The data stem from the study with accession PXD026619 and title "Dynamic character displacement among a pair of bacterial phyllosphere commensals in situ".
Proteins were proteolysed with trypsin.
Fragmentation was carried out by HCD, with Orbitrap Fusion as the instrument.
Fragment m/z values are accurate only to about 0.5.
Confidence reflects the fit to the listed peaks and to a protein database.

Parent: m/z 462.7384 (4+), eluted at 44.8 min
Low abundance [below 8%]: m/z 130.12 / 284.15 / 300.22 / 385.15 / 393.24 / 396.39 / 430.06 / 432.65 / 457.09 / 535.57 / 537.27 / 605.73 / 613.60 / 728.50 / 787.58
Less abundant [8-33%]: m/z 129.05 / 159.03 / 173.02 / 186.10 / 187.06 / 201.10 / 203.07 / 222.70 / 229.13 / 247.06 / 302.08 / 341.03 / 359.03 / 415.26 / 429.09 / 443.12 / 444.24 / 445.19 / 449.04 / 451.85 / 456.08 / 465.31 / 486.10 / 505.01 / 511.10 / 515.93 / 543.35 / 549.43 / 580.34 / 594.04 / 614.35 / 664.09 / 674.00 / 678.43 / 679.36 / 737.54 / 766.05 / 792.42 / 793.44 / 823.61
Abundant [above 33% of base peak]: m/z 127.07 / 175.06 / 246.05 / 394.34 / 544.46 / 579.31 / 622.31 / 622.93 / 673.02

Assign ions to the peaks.
mz,ion
222.70,y3^2+ +LRR
787.58,y6 +LTE
394.34,y6^2+
451.85,y7^2+ +D
515.93,y8^2+ +K
544.46,y9^2+ +G
594.04,y10^2+ +V
396.39,y10^3+
622.31,y11^2+ +G
673.02,y12^2+ +T
737.54,y13^2+ +E
766.05,y14^2+ +G
511.10,y14^3+
823.61,y15^2+ +D
203.07,b2 +AM
728.50,y13-H2O^2+
300.22,b3-H2O
175.06,y1 or a2
486.10,b5-H2O or y13-H2O^3+

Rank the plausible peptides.
AMDGETGVGKDLTELRR [99%]

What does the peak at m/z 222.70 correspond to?
m/z 222.70 represents y3^2+, namely the last 3 residues (LRR), charge 2+.

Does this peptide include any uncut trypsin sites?
Total missed: 2 (after K10 and R16).